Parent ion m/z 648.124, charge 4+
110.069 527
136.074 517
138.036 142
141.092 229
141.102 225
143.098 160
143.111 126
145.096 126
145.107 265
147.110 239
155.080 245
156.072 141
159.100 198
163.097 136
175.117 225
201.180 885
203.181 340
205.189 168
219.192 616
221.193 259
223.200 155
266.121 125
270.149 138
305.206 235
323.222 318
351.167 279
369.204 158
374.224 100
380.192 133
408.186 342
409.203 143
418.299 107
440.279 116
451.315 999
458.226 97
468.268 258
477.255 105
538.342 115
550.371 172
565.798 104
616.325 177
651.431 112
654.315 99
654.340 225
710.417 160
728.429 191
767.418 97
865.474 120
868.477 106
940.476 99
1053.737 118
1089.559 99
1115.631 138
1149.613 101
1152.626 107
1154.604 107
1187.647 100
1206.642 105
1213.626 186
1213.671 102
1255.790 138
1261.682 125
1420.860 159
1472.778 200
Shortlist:
1) (+304.21)-YFLHQHTIQLGQPATVK(+304.21), probability 99%
Molecular formula: C106[13C]14H189N31[15N]2O30; Theoretical neutral mass: 2588.4689 Da; Bond coverage: 9 of 16; Observed mass: 2588.467 Da; Order not fixed by the main ion series: F2-L3, Q5-H6, I8-Q9, L10-A14
Ion assignments: y1 at 451.315, Imm-H at 110.069, Imm-Y at 136.074, b1 at 468.268, b9 at 1472.778, b3 at 728.429, b7-H2O at 1213.626, b7 2+ at 616.325, y2 at 550.371, b3-H2O at 710.417, b4 at 865.474, a1 at 440.279, y3 at 651.431, b6 2+ at 565.798

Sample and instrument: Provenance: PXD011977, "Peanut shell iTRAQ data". organism=Arachis hypogaea. Recorded for this sample: run type: fraction series; material: shell; extract: high-pH reversed-phase peptide fraction; itraq channels: mixed treatment conditions. Digest: trypsin. Measured on TripleTOF 5600.